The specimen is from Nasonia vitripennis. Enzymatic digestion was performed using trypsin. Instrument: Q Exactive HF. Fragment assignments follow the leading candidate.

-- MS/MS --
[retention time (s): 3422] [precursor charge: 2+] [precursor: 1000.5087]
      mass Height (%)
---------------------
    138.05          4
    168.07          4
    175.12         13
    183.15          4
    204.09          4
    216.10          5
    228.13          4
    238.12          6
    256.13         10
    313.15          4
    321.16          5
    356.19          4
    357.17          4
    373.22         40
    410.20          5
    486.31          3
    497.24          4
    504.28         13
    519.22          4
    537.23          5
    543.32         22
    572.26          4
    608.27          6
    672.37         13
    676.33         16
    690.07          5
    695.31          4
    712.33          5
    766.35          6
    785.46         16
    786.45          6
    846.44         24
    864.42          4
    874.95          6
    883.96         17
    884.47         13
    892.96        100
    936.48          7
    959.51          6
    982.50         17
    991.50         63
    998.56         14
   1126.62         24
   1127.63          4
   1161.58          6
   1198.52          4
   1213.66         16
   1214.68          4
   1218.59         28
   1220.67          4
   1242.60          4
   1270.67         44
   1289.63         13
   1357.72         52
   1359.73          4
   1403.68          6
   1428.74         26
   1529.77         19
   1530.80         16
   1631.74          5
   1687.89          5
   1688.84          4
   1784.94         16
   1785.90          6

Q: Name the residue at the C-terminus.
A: R = arginine.

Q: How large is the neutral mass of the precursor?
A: 1999.003 Da, obtained as 2 × (m/z − 1.00728).

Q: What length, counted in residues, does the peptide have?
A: It has 21 residues.

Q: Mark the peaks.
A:
175.12	y1
373.22	y3
486.31	y4
543.32	y5
672.37	y6
785.46	y7
998.56	y9
1126.62	y11
1213.66	y12
1270.67	y13
1357.72	y14
1428.74	y15
1529.77	y16
1687.89	y18
1784.94	y19
892.96	y19++
936.48	y20++
216.10	b2
313.15	b3
572.26	b6
356.19	y3-NH3
883.96	y19-H2O++
712.33	b8-H2O
1198.52	b14-NH3
991.50	precursor-H2O++
238.12	PGT-H2O internal
256.13	PGT internal
357.17	PGTT internal

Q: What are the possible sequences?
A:
- QSPGTTASGSGANVLEGLPTR (high)

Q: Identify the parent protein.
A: E3 ubiquitin-protein ligase UBR5 (A0A7M7HGS1), residues 2071 to 2091; number of other genes with the same peptide: 5.